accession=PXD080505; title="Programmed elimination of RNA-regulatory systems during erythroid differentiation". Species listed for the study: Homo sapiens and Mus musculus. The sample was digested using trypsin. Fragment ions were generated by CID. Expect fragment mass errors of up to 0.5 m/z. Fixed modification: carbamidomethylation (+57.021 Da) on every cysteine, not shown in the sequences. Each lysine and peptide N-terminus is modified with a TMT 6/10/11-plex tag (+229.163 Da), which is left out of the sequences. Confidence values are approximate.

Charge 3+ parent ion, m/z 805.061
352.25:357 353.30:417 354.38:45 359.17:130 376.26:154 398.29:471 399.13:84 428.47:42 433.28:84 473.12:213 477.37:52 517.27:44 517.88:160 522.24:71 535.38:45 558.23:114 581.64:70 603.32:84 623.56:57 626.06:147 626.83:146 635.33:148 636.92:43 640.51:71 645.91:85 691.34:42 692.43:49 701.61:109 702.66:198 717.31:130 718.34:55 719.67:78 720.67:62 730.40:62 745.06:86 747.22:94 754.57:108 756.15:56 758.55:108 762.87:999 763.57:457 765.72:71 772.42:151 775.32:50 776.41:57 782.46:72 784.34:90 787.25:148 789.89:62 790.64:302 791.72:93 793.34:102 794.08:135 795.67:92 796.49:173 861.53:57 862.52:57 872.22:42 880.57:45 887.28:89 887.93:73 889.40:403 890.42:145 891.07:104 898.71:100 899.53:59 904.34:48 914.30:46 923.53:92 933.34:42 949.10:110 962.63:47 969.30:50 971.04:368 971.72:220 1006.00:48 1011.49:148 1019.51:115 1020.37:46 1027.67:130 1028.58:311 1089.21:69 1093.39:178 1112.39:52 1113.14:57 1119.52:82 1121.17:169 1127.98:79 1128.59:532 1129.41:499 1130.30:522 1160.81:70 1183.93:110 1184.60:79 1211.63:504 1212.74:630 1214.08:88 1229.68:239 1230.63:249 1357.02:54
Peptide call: ENPGFDFSGAEISGNYTK, carrying a sodium ion in place of a proton (+21.982 Da) at an undetermined site, 90%
Observed mass: 2412.161 Da
Ions assigned:
762.87,y12(2+)
889.40,b6
971.04,y16(2+)
473.12,b2
376.26,y1
1011.49,y7
890.42,b6 isotope
359.17,b1
754.57,y4 or y12-17(2+)
758.55,b12(2+)
898.71,y6
887.28,b15(2+)
645.91,y10(2+)
640.51,y3
899.53,y6 isotope
477.37,y2